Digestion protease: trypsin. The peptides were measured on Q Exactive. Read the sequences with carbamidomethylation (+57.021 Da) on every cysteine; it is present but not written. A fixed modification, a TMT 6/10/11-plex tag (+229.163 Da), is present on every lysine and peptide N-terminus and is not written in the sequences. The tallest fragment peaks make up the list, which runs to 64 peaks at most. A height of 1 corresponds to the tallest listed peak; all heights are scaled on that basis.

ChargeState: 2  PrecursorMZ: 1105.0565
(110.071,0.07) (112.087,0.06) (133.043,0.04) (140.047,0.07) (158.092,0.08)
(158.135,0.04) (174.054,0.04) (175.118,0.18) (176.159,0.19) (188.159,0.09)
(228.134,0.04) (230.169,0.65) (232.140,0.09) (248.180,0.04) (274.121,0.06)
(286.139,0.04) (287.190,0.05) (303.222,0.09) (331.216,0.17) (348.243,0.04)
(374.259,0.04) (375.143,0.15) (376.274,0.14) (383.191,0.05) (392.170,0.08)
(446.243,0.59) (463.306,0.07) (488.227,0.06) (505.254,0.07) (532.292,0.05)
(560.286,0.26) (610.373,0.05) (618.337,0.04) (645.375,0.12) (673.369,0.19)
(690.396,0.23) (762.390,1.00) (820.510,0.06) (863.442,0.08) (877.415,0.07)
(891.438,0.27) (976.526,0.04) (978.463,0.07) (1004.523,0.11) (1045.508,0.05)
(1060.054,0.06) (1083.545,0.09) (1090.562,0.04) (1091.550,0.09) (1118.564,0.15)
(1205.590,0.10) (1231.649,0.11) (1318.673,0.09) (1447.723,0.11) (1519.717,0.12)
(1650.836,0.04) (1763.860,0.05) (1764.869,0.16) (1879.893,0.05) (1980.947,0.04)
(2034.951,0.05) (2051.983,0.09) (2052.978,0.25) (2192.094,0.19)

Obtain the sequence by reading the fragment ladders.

Converting the precursor at m/z 1105.0565 (2+) to neutral mass gives 2208.098 Da.

y series, C-terminal residue first, counted from water plus a proton (19.018):
y1 175.118: +156.100 = R
y2 232.140: +57.022 = G
y3 392.170: +160.030 = C(+57.02)
y4 505.254: +113.084 = L/I
y5 618.337: +113.083 = L/I
y7 762.390: +144.053 = a gap that fits G + S (order open)
y8 877.415: +115.025 = D
y9 978.463: +101.048 = T
y10 1091.550: +113.087 = L/I
y11 1205.590: +114.040 = N
y12 1318.673: +113.083 = L/I
y? 1763.860: +445.187 = residues left unassigned
Mass difference, last y ion to MH+: 445.25 = a gap that fits D + T, or E + S, after taking off the terminal +229.16 (order open)

b ions, from the N-terminus, starting at a proton (1.007):
b1 331.216: +330.209 = T with the terminal +229.16
b2 446.243: +115.027 = D
b3 560.286: +114.043 = N
b4 673.369: +113.083 = L/I
b? 891.438: +218.069 = a gap that fits A + M(+15.99), or M + S (order open)
b? 1004.523: +113.085 = L/I
b? 1118.564: +114.041 = N
b? 1231.649: +113.085 = L/I
b? 1447.723: +216.074 = a gap that fits D + T, or E + S (order open)

Together the steps give TDNL<gap 218.069>LNLTD<gap 144.053>LLCGR, with each open stretch written as its mass. Leu and Ile weigh the same, so both are written L.

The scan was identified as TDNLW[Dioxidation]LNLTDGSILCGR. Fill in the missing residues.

W[Dioxidation] accounts for the 218.069 gap (calc. 218.069).
GS accounts for the 144.053 gap (calc. 144.053).
Total: 2208.105 Da calculated, 2208.098 Da from the precursor.

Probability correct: 0.90
What each peak is: y7 (762.390), tag ion (230.169), b2 (446.243), b5 (891.438), b3 (560.286), b4 (673.369), y1 (175.118), b1 (331.216), b7 (1118.564), y3-NH3 (375.143), a4 (645.375), y13-NH3 (1519.717), b8 (1231.649), b6 (1004.523), b10 (1447.723), y11 (1205.590), y2 (232.140), y10 (1091.550), a1 (303.222), y12 (1318.673), a5 (863.442), y1-NH3 (158.092), y3 (392.170), y4 (505.254), y8 (877.415), y9 (978.463), imm(R-NH3) (112.087), y4-NH3 (488.227), internal LC (274.121), y15 (1763.860), a3 (532.292), a6 (976.526), a7 (1090.562), y5 (618.337), imm(C(cam)) (133.043), internal NL (228.134)